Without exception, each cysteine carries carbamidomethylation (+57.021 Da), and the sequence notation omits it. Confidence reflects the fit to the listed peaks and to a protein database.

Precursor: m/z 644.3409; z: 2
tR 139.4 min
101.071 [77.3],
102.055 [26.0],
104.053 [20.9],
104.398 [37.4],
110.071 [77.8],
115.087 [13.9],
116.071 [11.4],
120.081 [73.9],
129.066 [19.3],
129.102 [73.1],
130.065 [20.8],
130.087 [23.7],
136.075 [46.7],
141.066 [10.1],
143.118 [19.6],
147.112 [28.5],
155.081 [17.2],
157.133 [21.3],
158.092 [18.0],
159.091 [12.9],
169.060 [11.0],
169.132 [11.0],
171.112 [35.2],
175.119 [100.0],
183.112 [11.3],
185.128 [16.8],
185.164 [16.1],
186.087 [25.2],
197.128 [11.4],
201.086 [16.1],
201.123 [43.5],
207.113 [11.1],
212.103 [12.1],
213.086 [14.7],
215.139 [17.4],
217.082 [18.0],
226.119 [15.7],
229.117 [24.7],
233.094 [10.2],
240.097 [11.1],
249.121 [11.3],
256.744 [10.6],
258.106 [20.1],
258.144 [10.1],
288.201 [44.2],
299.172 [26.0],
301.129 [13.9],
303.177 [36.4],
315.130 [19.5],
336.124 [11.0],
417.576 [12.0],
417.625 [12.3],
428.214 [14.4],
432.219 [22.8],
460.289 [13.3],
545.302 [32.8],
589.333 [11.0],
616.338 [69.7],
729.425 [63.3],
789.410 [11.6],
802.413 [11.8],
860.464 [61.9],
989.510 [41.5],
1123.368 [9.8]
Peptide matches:
1) LGQEMLALEQR	99%
Modifications: none
Matched intensity: 41%
Bond coverage: 9 of 10
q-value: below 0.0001
Measured neutral mass: 1286.667 Da
Residues whose order the peaks leave open: L1-G2
Peak annotations:
y1 175.119
Imm-Q 101.071
y5 616.338
y6 729.425
y7 860.464
y8 989.510
y2 303.177
b2 171.112
y4 545.302
b3 299.172
Imm-E 102.055
y3 432.219
Imm-M 104.053
a2 143.118
int(GQE) 315.130
y1-17 158.092
b4 428.214

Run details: Material from Bordetella bronchiseptica was analysed. The sample: material: cells; medium: Stainer-Scholte medium. For digestion, trypsin was used. Data were collected on Q Exactive.